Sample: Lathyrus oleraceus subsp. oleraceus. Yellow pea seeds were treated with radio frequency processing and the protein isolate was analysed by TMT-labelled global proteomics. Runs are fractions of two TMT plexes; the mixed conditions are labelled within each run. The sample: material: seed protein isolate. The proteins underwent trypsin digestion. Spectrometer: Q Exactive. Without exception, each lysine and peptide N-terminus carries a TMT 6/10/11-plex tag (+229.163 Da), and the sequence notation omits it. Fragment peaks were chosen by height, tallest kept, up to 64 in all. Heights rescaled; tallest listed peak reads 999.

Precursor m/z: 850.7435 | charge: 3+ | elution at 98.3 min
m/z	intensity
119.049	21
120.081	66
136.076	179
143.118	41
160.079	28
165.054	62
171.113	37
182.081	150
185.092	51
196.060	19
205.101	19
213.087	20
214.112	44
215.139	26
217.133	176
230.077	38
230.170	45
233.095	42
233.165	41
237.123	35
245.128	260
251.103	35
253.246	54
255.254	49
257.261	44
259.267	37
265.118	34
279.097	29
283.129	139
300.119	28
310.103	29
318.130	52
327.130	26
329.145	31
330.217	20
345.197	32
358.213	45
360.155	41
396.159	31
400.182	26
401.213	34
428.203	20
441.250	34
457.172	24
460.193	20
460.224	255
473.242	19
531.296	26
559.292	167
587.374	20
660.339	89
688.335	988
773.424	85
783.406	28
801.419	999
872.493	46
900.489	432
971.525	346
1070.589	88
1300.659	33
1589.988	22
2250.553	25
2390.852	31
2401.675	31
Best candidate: DDVELVAVNDPFITTDYMTY (firm)
Modifications: only the fixed ones; Matched intensity: 87%; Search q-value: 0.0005; Neutral mass: 2549.209 Da; Termini: one end was not made by the enzyme
Fragment matches: 120.081: immonium F, 136.076: immonium Y, 143.118: VA-CO internal, 171.113: VA internal, 182.081: y1, 185.092: DP-CO internal, 205.101: MT-CO internal, 213.087: DP internal, 215.139: IT internal, 217.133: PF-CO internal, 230.077: ND internal, 230.170: intact tag, 233.095: MT internal, 245.128: PF internal, 251.103: DY-CO internal, 265.118: y2-H2O, 279.097: DY internal, 283.129: y2, 300.119: TTD-H2O internal, 318.130: TTD internal, 327.130: NDP internal, 329.145: VND internal, 345.197: b1, 358.213: PFI internal, 360.155: DPF internal, 396.159: y3-H2O, 400.182: AVND internal, 460.224: b2, 473.242: DPFI internal, 531.296: a3, 559.292: b3, 660.339: a4, 688.335: b4, 773.424: a5, 783.406: b5-H2O, 801.419: b5, 872.493: a6, 900.489: b6, 971.525: b7, 1070.589: b8